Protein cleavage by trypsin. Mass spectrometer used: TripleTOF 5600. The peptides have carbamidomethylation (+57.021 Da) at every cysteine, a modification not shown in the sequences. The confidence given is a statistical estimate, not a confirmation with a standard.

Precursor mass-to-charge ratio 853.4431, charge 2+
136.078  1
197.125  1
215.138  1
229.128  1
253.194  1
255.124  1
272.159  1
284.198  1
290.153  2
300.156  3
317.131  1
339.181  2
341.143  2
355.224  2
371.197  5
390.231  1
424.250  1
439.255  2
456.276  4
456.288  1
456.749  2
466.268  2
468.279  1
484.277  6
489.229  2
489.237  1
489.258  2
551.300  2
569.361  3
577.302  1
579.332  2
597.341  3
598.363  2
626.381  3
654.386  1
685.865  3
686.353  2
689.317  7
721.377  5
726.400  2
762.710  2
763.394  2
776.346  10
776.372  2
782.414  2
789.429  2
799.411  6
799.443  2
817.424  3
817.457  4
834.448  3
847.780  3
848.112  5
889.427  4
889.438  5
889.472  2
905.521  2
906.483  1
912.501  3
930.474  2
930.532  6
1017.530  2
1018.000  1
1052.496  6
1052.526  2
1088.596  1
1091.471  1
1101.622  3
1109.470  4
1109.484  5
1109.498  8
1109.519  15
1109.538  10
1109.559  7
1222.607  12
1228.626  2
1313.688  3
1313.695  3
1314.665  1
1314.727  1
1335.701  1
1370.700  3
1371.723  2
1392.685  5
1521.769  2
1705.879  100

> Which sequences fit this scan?
IAEGLLGYLSAEAQDR [secure, 99%]

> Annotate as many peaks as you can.
290.153 = y(2) +DR; 489.237 = y(4) +AQ; 689.317 = y(6) +AE; 776.346 = y(7) +S; 889.438 = y(8) +L; 1052.496 = y(9) +Y; 1109.519 = y(10) +G; 1222.607 = y(11) +L; 1335.701 = y(12) +L; 1392.685 = y(13) +G; 1521.769 = y(14) +E; 371.197 = b(4); 484.277 = b(5) +L; 597.341 = b(6) +L; 654.386 = b(7) +G; 817.457 = b(8) +Y; 930.532 = b(9) +L; 1017.530 = b(10) +S; 1088.596 = b(11) +A; 1091.471 = y(10)-H2O; 466.268 = b(5)-H2O; 579.332 = b(6)-H2O; 799.443 = b(8)-H2O; 912.501 = b(9)-H2O; 456.288 = a(5); 569.361 = a(6); 626.381 = a(7); 1705.879 = precursor; 272.159 = internal LSA; 284.198 = internal GLL; 300.156 = internal EGL; 136.078 = imm Y

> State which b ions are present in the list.
b4, b5, b6, b7, b8, b9, b10 and b11.

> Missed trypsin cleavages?
No.